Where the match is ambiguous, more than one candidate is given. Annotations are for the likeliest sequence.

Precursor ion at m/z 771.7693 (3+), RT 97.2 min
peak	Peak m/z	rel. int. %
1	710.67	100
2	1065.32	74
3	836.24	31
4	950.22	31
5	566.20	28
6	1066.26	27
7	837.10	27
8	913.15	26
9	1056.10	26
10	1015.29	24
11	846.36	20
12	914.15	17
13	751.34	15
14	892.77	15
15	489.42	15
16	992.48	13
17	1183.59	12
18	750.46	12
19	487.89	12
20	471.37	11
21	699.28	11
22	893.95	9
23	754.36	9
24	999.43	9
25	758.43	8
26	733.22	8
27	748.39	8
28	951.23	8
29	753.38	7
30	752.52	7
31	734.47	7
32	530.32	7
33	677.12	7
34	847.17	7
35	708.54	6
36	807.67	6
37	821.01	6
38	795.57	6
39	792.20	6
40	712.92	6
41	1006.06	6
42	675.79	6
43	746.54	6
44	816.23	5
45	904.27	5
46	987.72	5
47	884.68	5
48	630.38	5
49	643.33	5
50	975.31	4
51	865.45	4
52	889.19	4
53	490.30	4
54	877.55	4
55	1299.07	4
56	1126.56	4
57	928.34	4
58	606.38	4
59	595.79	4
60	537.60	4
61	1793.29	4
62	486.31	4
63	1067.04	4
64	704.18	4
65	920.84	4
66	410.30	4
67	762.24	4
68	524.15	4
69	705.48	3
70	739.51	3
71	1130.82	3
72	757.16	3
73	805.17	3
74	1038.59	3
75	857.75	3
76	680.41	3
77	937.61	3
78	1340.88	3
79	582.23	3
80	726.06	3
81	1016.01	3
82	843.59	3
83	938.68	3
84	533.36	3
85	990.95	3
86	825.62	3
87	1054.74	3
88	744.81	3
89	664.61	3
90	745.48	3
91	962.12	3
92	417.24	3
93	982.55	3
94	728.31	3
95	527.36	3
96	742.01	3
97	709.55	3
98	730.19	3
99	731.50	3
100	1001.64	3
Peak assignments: 471.37 -> b9++ or y5-H2O, 487.89 -> y9++, 489.42 -> y5, 490.30 -> y5 M+1, 530.32 -> b5, 566.20 -> y11++, 630.38 -> y12++, 643.33 -> b6, 710.67 -> y20+++, 733.22 -> y7, 748.39 -> y21+++, 751.34 -> y14++, 807.67 -> y15++, 836.24 -> y16++, 846.36 -> y8, 847.17 -> y8 M+1, 892.77 -> y17++, 913.15 -> b17++, 950.22 -> y18++, 1054.74 -> b10, 1056.10 -> y20-H2O++, 1065.32 -> y20++, 1183.59 -> b11
Hits:
  AITEDLGIKLEGVKIEDLGTAK [confident, 99%]
Mods: none; Elemental formula: C102H177N25O35; Calculated mass: 2312.2839 Da; Precursor error: +0.9 ppm; Intensity explained: 52%; Bond coverage: 13 of 21; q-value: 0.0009; Measured neutral mass: 2312.286 Da; Order not fixed by the main ion series: T3-E4, K9-L10, G12-V13, E16-D17, L18-K22

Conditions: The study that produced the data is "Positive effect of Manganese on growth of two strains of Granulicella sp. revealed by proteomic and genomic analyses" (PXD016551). Sample species: Granulicella sp. Sample details: strain: WH15; genome: CP042596; material: cells (cytosolic protein extract); time: day 4 of growth; medium: PSYL5 medium. Peptides were generated by digestion with trypsin. How were the spectra acquired? On LTQ Orbitrap Velos, using CID. Fragment tolerance: 0.5 m/z.